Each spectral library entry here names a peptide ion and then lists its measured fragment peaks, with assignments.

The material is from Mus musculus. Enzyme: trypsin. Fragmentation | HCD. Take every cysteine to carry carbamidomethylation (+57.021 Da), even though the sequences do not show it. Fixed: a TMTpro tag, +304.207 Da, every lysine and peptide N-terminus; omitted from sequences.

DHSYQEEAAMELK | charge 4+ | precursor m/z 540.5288
136.076  5 "immonium Y"
175.090  3
197.128  6
215.139  3
226.164  3 "y1++"
230.170  2
233.095  3 "int. ME-CO"
261.090  10 "int. ME"
282.706  7 "y2++"
305.214  4 "tag ion"
313.665  2 "b3-H2O++"
322.670  3 "b3++"
388.288  3
404.202  3 "b4++"
420.242  4 "b1+"
450.317  3
451.320  96 "y1+"
468.231  14 "b5++"
518.755  3
532.752  25 "b6++"
557.300  5 "b2+"
564.404  44 "y2+"
583.276  6
588.268  5 "b7-H2O++"
597.273  55 "b7++"
618.795  3
623.787  5 "b8-H2O++"
632.291  2
632.791  100 "b8++"
644.333  4 "b3+"
654.313  2
659.305  4 "b9-H2O++"
668.310  73 "b9++"
675.436  8 "y3-H2O+"
693.447  17 "y3+"
733.831  5 "b10++"
798.352  6 "b11++"
807.396  9 "b4+"
824.486  3 "y4+"
935.454  6 "b5+"
Confidence: 0.99

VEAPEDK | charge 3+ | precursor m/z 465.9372
141.102  2 "int. AP-CO"
166.087  1
169.097  2 "int. AP"
188.648  1
199.108  20 "int. PE-CO"
211.108  1
226.119  3
227.103  20 "int. PE"
230.171  3
233.180  2
270.145  1
305.215  8 "tag ion"
342.130  10 "int. PED"
376.288  5 "a1+"
387.720  11 "y4-H2O++"
388.288  4
396.725  32 "y4++"
404.283  18 "b1+"
436.265  4
450.318  1
451.321  28 "y1+"
505.332  5 "a2+"
532.322  3
533.325  70 "b2+"
548.338  1 "y2-H2O+"
558.358  2
565.345  2
566.347  60 "y2+"
576.369  12 "a3+"
586.353  4 "b3-H2O+"
603.361  4
604.362  100 "b3+"
677.380  14 "y3-H2O+"
678.448  2
694.389  1
695.390  38 "y3+"
705.375  1
756.423  2
792.444  10 "y4+"
830.460  2 "b5+"
Confidence: 0.99

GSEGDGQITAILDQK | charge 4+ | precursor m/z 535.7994
120.081  40
136.076  65
175.119  13
216.077  50
226.118  28
244.093  8
251.103  7
281.679  9 "y2-NH3++"
321.209  16
344.135  38
415.173  18
444.293  26
451.320  100 "y1+"
538.351  11
543.229  6
548.373  11
550.387  8
557.377  28
562.356  13 "y2-NH3+"
564.404  13
566.285  7
578.309  11 "b3+"
579.378  10 "y2+"
580.360  6
614.383  16
618.269  11
653.400  8
676.390  18 "y3-H2O+"
694.406  16 "y3+"
720.439  22
750.361  13 "b5+"
807.379  6 "b6+"
807.489  8 "y4+"
817.352  8
831.469  6
848.497  11
913.404  6
935.439  11 "b7+"
963.523  8
964.421  6
Confidence: 0.99

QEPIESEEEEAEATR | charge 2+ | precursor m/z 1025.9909
175.119  19 "y1+"
230.170  11
305.214  9 "tag ion"
347.203  20 "y3+"
405.277  8 "a1+"
433.273  38 "b1+"
534.321  13 "a2+"
547.283  22 "y5+"
562.316  51 "b2+"
676.326  14 "y6+"
692.400  6
744.456  6 "a4+"
772.451  14 "b4+"
777.377  9
805.366  16 "y7+"
811.402  14
843.401  17
901.494  19 "b5+"
934.408  14 "y8+"
1016.984  17 "precursor-H2O++"
1117.568  8 "b7+"
1150.484  37 "y10+"
1246.612  8 "b8+"
1279.530  16 "y11+"
1375.656  8 "b9+"
1392.613  6 "y12+"
1489.666  100 "y13+"
1504.698  10 "b10+"
1600.694  6 "y14-H2O+"
1618.709  37 "y14+"
1704.774  9 "b12+"
1746.772  6
1818.800  7
1821.812  13
1872.810  15
1876.836  10
1878.835  9
1888.840  22
1889.837  66
1893.848  37
Confidence: 0.99